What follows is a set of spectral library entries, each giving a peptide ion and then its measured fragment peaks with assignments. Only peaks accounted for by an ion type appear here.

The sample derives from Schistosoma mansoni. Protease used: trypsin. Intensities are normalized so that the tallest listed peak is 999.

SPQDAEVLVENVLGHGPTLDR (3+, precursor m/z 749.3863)
157.097: 272 a2
175.119: 297 y1
185.092: 127 b2
300.156: 58 internal AEV
313.151: 105 b3
316.115: 145 internal DAE
341.146: 171 internal PQD
415.182: 68 internal DAEV
428.179: 114 b4
601.330: 194 y5
658.353: 583 y6
795.409: 226 y7
852.434: 999 y8
965.518: 663 y9
1064.578: 84 y10
1178.628: 295 y11
1307.668: 373 y12
1406.740: 123 y13
1519.829: 82 y14
Estimated confidence: 0.99

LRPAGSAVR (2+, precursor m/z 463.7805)
70.066: 173 imm(P)
72.082: 349 imm(V)
86.097: 167 imm(L/I)
112.087: 32 imm(R-NH3)
158.093: 31 y1-NH3
175.119: 248 y1
253.166: 460 b2-NH3
270.193: 222 b2
489.278: 49 y5
560.316: 84 y6
625.380: 32 a7
639.358: 32 y7-H2O
653.373: 153 b7
657.368: 999 y7
724.447: 163 a8
752.441: 58 b8
Estimated confidence: 0.99

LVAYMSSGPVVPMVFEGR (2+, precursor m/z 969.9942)
136.073: 265 imm(Y)
175.119: 177 y1
185.165: 246 a2
197.128: 67 internal PV
207.113: 105 internal AY-CO
213.160: 382 b2
232.140: 177 y2
235.107: 140 internal AY
284.196: 328 b3
328.167: 64 internal VPM
508.252: 116 y4
818.390: 132 y7-NH3
835.412: 999 y7
1130.601: 599 y10
1187.620: 626 y11
1274.654: 489 y12
1361.681: 760 y13
1492.729: 358 y14
Estimated confidence: 0.99

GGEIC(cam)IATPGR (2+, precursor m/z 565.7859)
84.045: 173 imm(E-H2O)
86.097: 999 imm(L/I)
87.056: 82 a2
102.055: 152 imm(E)
112.087: 38 imm(R-NH3)
115.050: 94 b2
158.092: 80 y1-NH3
175.119: 385 y1
244.093: 175 b3
312.168: 76 y3-NH3
329.193: 107 y3
339.166: 364 b4-H2O
430.241: 39 y4
483.266: 42 y5-H2O
501.278: 201 y5
614.363: 135 y6
774.392: 572 y7
Estimated confidence: 0.99